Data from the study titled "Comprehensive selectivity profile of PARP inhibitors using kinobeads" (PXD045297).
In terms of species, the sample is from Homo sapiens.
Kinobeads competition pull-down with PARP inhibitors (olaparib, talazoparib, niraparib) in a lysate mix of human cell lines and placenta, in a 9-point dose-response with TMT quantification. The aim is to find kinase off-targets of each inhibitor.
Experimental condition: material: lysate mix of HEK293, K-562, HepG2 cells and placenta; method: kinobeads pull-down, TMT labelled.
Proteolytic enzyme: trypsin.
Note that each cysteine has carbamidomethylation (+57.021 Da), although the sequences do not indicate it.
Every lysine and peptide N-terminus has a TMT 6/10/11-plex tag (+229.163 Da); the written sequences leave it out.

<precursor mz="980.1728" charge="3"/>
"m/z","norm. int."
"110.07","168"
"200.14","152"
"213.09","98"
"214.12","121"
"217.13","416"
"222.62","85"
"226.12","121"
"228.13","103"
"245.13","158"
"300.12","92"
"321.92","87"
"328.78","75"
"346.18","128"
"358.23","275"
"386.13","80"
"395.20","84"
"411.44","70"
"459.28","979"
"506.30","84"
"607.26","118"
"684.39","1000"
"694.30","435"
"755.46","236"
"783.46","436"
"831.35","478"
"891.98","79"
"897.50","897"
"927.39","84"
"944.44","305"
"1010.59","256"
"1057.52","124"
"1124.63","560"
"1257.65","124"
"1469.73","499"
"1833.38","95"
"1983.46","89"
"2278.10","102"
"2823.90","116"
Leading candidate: QTPQVNINPFTPDSLLLHSSGQCR [99%]
Molecular formula: C124[13C]4H205N36[15N]O40S | Matched intensity: 88% | Bond coverage: 14 of 23 | Source protein: Wee1-like protein kinase (WEE1, P30291) | Organism: Homo sapiens | Measured neutral mass: 2937.497 Da
Fragment assignments:
- imm(H), 110.07
- QV-28 internal, 200.14
- PD internal, 213.09
- VN internal, 214.12
- PF-28 internal, 217.13
- PQ internal, 226.12
- QV internal, 228.13
- PF internal, 245.13
- PDS internal, 300.12
- PFT internal, 346.18
- b1, 358.23
- b2, 459.28
- y5, 607.26
- b4, 684.39
- y6, 694.30
- a5, 755.46
- b5, 783.46
- y7, 831.35
- b6, 897.50
- y8, 944.44
- b7, 1010.59
- y9, 1057.52
- b8, 1124.63
- y11, 1257.65
- y13, 1469.73